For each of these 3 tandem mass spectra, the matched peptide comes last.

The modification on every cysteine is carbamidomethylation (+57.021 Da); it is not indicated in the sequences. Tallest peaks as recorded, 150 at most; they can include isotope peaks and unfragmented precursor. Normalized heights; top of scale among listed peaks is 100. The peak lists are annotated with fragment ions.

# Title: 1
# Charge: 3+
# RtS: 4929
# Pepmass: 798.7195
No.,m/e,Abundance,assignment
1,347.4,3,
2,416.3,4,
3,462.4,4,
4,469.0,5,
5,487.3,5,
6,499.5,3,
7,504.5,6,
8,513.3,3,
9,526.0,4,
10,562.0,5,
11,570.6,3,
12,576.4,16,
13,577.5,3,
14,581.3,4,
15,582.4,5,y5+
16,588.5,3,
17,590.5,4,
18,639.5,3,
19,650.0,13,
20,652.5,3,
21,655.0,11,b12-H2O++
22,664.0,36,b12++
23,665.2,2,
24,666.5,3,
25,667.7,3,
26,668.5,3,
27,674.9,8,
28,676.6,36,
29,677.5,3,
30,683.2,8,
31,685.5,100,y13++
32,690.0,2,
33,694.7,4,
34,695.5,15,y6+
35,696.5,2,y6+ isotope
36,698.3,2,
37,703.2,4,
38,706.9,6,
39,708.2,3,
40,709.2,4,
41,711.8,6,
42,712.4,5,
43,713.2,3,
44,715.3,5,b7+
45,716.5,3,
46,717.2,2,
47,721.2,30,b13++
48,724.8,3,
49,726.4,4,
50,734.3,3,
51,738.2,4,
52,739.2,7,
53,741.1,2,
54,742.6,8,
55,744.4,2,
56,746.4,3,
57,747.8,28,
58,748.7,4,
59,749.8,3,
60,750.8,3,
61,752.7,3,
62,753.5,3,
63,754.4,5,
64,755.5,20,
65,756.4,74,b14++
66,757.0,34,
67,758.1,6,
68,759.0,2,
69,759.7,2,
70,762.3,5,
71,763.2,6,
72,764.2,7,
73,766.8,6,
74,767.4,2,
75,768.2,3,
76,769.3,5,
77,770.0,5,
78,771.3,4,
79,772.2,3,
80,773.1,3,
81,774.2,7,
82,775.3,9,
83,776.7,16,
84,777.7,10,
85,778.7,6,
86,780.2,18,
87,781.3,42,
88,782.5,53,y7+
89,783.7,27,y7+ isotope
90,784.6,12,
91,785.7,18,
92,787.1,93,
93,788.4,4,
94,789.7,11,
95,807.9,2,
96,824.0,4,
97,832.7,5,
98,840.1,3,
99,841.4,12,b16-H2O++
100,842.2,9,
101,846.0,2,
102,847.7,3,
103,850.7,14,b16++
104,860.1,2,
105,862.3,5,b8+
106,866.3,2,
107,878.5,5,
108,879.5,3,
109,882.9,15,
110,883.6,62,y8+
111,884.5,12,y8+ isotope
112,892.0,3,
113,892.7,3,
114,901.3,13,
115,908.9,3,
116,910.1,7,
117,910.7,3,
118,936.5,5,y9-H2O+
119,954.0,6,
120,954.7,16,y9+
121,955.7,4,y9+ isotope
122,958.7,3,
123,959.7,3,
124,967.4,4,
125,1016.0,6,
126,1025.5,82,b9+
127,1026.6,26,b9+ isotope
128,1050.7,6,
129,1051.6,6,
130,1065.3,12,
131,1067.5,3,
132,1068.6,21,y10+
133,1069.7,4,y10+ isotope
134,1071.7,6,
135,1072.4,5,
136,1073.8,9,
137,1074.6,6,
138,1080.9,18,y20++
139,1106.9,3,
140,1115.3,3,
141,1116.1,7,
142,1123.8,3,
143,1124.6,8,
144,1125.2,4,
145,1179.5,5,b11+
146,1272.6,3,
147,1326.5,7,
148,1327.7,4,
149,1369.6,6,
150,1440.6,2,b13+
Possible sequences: {"FSGGQTHFYPGFNATSLNDVTK(+6)": 0.99}
Theoretical neutral mass: 2393.1384 Da; Share of listed intensity explained: 43%; Backbone bonds with an ion: 11 of 21; Species: Saccharomyces cerevisiae; Measured neutral mass: 2393.137 Da

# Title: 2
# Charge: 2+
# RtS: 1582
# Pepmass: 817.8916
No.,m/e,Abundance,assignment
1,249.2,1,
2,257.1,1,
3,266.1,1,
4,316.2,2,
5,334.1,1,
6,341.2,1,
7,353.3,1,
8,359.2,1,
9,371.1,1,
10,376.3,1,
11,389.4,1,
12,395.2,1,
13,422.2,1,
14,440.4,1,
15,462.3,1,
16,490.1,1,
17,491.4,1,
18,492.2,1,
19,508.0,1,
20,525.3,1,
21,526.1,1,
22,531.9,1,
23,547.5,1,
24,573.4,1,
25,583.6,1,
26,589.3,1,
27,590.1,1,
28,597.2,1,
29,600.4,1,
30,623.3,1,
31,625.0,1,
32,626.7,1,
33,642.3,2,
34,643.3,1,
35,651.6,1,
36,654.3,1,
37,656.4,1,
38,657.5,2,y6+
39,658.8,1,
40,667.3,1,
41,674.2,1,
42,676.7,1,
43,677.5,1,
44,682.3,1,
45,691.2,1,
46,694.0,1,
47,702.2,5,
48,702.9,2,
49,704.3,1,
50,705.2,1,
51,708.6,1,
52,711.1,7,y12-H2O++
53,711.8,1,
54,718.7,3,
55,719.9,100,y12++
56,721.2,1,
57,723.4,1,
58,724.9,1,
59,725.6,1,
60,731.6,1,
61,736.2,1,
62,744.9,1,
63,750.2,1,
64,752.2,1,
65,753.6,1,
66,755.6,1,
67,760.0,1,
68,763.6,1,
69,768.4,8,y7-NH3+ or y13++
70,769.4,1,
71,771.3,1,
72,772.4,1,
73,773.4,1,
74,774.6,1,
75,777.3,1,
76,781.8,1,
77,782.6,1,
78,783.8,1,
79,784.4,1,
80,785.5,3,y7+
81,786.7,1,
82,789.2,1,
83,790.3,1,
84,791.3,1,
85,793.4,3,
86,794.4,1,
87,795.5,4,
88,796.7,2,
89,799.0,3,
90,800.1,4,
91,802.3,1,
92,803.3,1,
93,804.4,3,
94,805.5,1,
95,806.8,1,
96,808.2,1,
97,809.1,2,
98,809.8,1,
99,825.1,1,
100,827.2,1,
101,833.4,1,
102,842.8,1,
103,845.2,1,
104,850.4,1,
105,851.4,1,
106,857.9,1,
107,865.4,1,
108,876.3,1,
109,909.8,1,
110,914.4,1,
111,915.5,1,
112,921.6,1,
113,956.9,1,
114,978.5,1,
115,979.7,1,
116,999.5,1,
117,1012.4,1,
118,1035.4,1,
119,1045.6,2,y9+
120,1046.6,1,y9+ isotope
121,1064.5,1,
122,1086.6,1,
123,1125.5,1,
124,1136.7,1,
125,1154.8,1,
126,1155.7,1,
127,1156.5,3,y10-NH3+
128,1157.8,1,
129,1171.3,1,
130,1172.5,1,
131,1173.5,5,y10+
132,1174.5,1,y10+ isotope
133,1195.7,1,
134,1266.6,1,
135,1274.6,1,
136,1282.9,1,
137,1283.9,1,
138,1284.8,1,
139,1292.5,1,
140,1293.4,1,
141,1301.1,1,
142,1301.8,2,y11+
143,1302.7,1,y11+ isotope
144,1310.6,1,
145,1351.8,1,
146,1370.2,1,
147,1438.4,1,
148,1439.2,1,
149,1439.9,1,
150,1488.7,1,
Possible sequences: {"VPHQQMEQGCSSLK(+6)": 0.99}
Theoretical neutral mass: 1633.7648 Da; Share of listed intensity explained: 58%; Backbone bonds with an ion: 6 of 13; Species: Saccharomyces cerevisiae; Measured neutral mass: 1633.769 Da

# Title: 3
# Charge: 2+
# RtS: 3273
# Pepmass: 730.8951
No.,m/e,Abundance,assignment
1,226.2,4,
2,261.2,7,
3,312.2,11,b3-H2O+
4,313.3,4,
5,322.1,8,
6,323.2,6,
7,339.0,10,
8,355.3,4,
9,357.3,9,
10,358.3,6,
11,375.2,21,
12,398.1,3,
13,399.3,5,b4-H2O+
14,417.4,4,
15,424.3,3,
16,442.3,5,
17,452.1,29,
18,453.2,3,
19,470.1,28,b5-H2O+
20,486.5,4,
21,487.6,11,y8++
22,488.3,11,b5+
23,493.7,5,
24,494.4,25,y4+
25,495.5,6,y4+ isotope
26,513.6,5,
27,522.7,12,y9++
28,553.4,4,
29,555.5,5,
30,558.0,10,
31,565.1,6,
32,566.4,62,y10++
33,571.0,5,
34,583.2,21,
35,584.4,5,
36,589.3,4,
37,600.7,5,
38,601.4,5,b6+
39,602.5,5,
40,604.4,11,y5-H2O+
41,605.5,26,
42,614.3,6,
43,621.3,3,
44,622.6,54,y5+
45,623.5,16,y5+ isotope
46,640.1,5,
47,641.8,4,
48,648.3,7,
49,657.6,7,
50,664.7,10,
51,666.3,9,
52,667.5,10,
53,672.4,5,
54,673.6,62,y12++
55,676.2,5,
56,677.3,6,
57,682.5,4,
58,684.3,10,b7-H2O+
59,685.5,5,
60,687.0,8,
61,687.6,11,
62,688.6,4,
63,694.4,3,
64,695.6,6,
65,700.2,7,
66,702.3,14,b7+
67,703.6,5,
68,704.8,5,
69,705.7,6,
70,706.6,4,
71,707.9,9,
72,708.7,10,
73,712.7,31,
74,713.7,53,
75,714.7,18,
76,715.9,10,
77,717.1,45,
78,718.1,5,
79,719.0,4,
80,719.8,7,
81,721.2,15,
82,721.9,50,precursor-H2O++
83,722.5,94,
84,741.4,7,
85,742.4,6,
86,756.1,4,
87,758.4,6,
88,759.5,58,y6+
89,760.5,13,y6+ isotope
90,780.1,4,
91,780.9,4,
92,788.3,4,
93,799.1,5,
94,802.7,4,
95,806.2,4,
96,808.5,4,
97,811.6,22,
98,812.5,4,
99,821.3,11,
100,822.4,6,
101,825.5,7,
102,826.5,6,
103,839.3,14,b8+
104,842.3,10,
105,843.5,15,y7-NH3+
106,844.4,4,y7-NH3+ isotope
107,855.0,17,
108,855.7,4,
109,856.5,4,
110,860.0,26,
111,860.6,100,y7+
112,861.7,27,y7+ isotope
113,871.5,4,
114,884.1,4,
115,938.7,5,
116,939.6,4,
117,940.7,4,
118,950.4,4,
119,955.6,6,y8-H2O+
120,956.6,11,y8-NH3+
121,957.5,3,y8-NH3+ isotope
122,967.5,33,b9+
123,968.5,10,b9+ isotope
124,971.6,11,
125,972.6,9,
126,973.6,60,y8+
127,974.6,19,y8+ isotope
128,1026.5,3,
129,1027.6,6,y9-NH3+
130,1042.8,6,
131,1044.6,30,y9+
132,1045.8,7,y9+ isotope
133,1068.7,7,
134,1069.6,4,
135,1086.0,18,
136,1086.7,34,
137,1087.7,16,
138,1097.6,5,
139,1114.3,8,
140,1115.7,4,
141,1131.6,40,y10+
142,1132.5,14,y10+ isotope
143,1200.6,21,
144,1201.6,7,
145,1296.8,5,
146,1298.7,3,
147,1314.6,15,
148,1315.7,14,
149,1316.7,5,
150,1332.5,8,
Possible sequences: {"DTISAITHQLNNK(+6)": 0.99}
Theoretical neutral mass: 1459.7726 Da; Share of listed intensity explained: 44%; Backbone bonds with an ion: 8 of 12; Species: Saccharomyces cerevisiae; Measured neutral mass: 1459.776 Da

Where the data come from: The specimen is from Saccharomyces cerevisiae. The study seeks yeast proteins whose older copies are preferentially retained by mother cells at division, which may contribute to replicative aging. Virgin G1 cells were grown through one synchronized cycle while newly synthesized proteins were labelled with stable-isotope amino acids; mother and daughter cells were then separated and their proteomes analysed in three datasets, each fractionated. The protease used was trypsin. Spectra from LTQ Orbitrap. Expect fragment mass errors of up to 0.5 m/z.